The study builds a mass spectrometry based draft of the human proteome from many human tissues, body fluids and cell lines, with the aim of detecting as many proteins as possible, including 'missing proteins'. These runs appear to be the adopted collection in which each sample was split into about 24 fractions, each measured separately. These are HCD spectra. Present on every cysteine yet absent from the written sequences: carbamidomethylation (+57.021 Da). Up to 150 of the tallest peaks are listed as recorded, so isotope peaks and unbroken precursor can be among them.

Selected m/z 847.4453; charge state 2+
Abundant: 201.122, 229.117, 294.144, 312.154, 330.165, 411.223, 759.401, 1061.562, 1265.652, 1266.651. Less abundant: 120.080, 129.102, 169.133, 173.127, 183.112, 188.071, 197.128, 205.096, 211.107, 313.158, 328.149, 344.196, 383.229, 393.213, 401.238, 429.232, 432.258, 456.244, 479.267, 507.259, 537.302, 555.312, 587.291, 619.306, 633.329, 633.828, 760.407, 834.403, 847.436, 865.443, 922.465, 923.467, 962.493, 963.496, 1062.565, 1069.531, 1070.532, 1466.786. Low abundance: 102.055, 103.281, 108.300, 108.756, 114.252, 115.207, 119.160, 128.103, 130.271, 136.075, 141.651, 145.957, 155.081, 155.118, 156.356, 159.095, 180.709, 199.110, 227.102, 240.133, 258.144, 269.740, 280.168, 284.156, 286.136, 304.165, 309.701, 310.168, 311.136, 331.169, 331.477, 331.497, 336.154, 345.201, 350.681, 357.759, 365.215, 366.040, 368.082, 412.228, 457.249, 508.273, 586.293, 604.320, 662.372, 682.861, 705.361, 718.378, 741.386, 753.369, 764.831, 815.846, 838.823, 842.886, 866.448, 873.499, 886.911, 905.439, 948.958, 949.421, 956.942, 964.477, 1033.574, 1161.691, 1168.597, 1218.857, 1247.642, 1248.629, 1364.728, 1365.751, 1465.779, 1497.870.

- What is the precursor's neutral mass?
  Result 1692.876 Da; calc: (m/z − 1.00728) × 2.

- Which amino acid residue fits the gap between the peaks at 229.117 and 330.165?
  A residue mass of 101.048, that of threonine (T), matches the observed gap of 101.048.

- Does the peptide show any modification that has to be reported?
  No, there is none to report.

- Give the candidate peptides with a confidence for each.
  EVTVPVFYPTEKVW (99%)

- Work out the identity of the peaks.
  * 1265.652 = y10+
* 312.154 = b3-H2O+
* 1266.651 = y10+ M+1
* 330.165 = b3+
* 759.401 = y6+
* 411.223 = b4-H2O+
* 201.122 = a2+
* 229.117 = b2+
* 456.244 = int PTEK
* 555.312 = int PTEKV
* 922.465 = y7+
* 197.128 = int VP
* 1069.531 = y8+
* 344.196 = int PVF
* 169.133 = int VP-CO
* 633.329 = y10++
* 760.407 = y6+ M+1
* 507.259 = int PVFY
* 211.107 = b2-H2O+
* 1070.532 = y8+ M+1
* 429.232 = b4+
* 1466.786 = y12+ M+1
* 923.467 = y7+ M+1
* 401.238 = a4+
* 328.149 = int PTE
* 432.258 = y3+
* 120.080 = imm. F
* 205.096 = y1+
* 633.828 = y10++ M+1
* 313.158 = b3-H2O+ M+1
* 331.169 = b3+ M+1
* 1364.728 = y11+
* 1465.779 = y12+
* 304.165 = y2+
* 412.228 = b4-H2O+ M+1
* 240.133 = int EK-H2O
* 1168.597 = y9+
* 1247.642 = y10-H2O+
* 102.055 = a1+
* 136.075 = imm. Y
* 457.249 = int PTEK M+1
* 508.273 = b5-H2O+
* 258.144 = int EK
* 345.201 = int PVF M+1
* 682.861 = y11++
* 705.361 = int PVFYPT
* 1248.629 = y10-NH3+
* 741.386 = y6-H2O+
* 905.439 = y7-NH3+
* 311.136 = int FY